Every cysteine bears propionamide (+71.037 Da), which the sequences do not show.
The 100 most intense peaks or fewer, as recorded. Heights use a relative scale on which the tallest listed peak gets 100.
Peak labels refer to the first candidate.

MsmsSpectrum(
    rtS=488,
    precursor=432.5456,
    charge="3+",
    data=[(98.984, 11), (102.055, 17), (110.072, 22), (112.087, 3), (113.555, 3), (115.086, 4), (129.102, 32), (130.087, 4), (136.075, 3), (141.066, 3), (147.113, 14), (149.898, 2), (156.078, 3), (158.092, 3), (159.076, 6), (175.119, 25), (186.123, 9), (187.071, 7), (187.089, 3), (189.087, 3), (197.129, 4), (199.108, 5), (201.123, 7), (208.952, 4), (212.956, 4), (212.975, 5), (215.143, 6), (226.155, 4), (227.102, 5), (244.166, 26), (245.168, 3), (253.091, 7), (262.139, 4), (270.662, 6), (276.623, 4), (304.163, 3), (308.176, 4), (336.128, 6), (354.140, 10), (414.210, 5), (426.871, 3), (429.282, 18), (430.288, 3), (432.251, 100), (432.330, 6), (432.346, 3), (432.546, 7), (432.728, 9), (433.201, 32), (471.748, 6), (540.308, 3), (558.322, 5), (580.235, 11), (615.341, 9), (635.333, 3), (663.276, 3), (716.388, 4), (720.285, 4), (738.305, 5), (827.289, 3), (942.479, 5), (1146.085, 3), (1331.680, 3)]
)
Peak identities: [(147.11, "y1 +K"), (244.17, "y2 +P"), (429.28, "y4 +GK"), (215.14, "y4++"), (558.32, "y5 +E"), (615.34, "y6 +G"), (308.18, "y6++"), (716.39, "y7 +T"), (942.48, "y9 +PE"), (471.75, "y9++"), (354.14, "b3 +TDH"), (580.24, "b5 +PE"), (738.31, "b7 +TG"), (129.10, "y1-H2O"), (130.09, "y1-NH3"), (226.16, "y2-H2O"), (540.31, "y5-H2O"), (270.66, "y5-H2O++"), (414.21, "y8-H2O++"), (336.13, "b3-H2O"), (663.28, "b6-H2O"), (720.29, "b7-H2O"), (189.09, "a2"), (426.87, "precursor-NH3+++"), (432.55, "precursor+++"), (141.07, "internal-TG-H2O"), (159.08, "internal-TG"), (186.12, "internal-GK"), (187.07, "internal-GE"), (199.11, "internal-PE-CO"), (227.10, "internal-PE"), (253.09, "internal-DH"), (102.06, "Imm-E"), (110.07, "Imm-H"), (245.17, "y2 iso1"), (430.29, "y4 iso1")]
Interpretation: TDHPETGEGKPK
Reliability: 0.99
Modified residues: none; Formula: C54H86N16O21; Monoisotopic mass: 1294.6153 Da; Bond coverage: 7 of 11; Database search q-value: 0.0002; Organism: Bos taurus; Residues whose order the peaks leave open: T1-H3, P4-E5, G9-K10

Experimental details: Material from Bos taurus was analysed. Experimental condition: strain: German Holstein; material: kidney cortex and medulla; medium: total mixed ration, 15% crude protein. Protease: trypsin. Acquisition instrument: Q Exactive HF.